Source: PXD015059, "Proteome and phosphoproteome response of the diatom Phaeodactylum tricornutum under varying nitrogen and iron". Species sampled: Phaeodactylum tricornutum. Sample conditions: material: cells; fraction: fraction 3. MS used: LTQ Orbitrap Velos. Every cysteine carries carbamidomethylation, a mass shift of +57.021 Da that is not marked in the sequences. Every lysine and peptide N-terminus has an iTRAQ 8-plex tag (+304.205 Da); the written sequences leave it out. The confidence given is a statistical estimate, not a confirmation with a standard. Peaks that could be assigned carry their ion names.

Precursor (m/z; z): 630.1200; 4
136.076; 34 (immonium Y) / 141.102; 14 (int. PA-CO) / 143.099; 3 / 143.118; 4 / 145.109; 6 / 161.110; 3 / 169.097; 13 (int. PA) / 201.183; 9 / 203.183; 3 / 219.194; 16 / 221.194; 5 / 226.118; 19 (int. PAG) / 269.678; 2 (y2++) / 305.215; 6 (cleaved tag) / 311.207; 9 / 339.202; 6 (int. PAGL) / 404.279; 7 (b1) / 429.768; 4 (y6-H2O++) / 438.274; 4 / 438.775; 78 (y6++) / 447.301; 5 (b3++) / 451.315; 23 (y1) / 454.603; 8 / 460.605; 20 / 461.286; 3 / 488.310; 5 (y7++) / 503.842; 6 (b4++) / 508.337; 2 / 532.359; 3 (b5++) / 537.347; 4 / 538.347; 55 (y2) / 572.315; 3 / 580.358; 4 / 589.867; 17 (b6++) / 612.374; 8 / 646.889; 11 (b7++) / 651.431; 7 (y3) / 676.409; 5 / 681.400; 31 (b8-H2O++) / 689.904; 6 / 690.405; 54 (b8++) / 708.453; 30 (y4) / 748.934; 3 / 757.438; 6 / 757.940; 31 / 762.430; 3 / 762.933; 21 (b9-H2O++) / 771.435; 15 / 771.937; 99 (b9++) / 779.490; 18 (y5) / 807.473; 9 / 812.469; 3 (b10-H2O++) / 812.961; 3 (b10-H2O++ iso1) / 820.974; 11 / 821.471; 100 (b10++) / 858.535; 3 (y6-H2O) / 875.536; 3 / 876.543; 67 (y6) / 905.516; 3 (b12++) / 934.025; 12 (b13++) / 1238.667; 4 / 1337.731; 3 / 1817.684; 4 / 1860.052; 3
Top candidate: VGKLGDNSYVPAGLSK
Certainty: 99%
Alternative assignments: none in contention
Calculated mass: 2516.4731 Da; Matched intensity: 78%; Bonds covered: 14 of 15; Observed mass: 2516.451 Da; Residues whose order the peaks leave open: G2-K3